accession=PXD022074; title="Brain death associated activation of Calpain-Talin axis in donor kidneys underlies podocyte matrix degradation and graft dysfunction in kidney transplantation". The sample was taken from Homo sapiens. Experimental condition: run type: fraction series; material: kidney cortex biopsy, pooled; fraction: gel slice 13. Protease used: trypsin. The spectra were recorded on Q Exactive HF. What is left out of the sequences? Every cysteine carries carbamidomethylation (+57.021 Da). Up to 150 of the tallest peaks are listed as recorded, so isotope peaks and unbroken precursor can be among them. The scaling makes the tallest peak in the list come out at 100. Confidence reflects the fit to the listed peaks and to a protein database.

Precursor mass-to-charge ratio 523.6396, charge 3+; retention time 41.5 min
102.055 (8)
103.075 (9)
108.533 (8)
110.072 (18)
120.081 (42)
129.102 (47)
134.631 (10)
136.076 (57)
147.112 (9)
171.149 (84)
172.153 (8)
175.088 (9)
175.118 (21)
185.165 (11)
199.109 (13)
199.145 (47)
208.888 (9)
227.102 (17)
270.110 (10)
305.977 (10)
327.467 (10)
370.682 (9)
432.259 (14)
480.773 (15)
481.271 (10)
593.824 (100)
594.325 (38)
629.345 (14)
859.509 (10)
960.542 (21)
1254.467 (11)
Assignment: VVLAPETGELKSVAR (99%)
Molecular formula: C69H121N19O22
Theoretical neutral mass: 1567.8934 Da
Share of listed intensity explained: 60%
Cleavages seen: 7 of 14
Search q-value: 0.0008
From protein: Sterol 26-hydroxylase, mitochondrial (CYP27A1, Q02318)
Protein's organism: Homo sapiens
Order taken from the database: P5-E6, G8-K11, S12-A14
Ions assigned: 102.055 = immonium E; 171.149 = a(2); 172.153 = a(2) isotope; 175.118 = y(1); 199.109 = int PE-CO; 199.145 = b(2); 227.102 = int PE; 432.259 = y(4); 480.773 = y(9)++; 481.271 = y(9)++ isotope; 593.824 = y(11)++; 594.325 = y(11)++ isotope; 629.345 = y(12)++; 859.509 = y(8); 960.542 = y(9)